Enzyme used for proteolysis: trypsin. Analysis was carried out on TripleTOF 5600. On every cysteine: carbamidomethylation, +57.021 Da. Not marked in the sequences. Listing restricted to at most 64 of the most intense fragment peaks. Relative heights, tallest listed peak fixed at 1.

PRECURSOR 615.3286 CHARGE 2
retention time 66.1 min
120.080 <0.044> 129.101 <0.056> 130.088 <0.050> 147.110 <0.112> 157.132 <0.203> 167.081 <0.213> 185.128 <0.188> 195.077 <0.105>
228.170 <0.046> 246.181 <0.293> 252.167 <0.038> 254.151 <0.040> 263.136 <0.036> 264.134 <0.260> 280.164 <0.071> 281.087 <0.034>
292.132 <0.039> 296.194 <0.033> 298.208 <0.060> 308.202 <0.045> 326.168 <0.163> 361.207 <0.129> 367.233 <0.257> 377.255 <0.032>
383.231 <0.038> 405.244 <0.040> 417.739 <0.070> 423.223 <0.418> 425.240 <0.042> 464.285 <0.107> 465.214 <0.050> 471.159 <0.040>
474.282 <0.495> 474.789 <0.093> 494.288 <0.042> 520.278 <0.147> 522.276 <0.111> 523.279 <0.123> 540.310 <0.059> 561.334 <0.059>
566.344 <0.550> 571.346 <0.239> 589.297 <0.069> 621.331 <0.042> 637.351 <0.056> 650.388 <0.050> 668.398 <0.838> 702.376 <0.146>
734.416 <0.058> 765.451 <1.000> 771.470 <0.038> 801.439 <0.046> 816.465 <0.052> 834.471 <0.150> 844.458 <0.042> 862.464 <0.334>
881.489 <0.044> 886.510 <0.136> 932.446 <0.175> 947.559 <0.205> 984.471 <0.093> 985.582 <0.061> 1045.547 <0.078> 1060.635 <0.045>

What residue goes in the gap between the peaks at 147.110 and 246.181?
The spacing comes out at 99.071. That corresponds to valine (V), residue mass 99.068.

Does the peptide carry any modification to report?
Reportable modification: yes; phosphorylation on S4.

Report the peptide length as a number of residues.
Length: 11 residues.

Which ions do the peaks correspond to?
129.101 is y1-H2O, 130.088 is y1-NH3, 147.110 is y1, 157.132 is a2, 185.128 is b2, 228.170 is y2-H2O, 246.181 is y2, 298.208 is b3, 326.168 is PID internal, 361.207 is y3, 367.233 is b4-H3PO4, 383.231 is y7²⁺, 417.739 is y8-H3PO4²⁺, 423.223 is PPID internal, 425.240 is PIDV internal, 464.285 is b5-H3PO4, 465.214 is b4, 474.282 is y9-H3PO4²⁺, 520.278 is PPPID internal, 523.279 is y9²⁺, 561.334 is b6-H3PO4, 566.344 is prec-H3PO4²⁺, 571.346 is y5, 650.388 is y6-H2O, 668.398 is y6, 765.451 is y7, 771.470 is b8-H3PO4, 834.471 is y8-H3PO4, 886.510 is b9-H3PO4, 932.446 is y8, 947.559 is y9-H3PO4, 984.471 is b9, 985.582 is b10-H3PO4, 1045.547 is y9, 1060.635 is y10-H3PO4

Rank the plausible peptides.
ALLS[Phospho]PPPIDVK
Assignment confidence: 99%

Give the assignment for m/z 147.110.
You are looking at y1 at m/z 147.110, which corresponds to the last residue (K), charge 1+.

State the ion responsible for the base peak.
The identity of the m/z 765.451 peak is y7: the last 7 residues (PPPIDVK), charge 1+.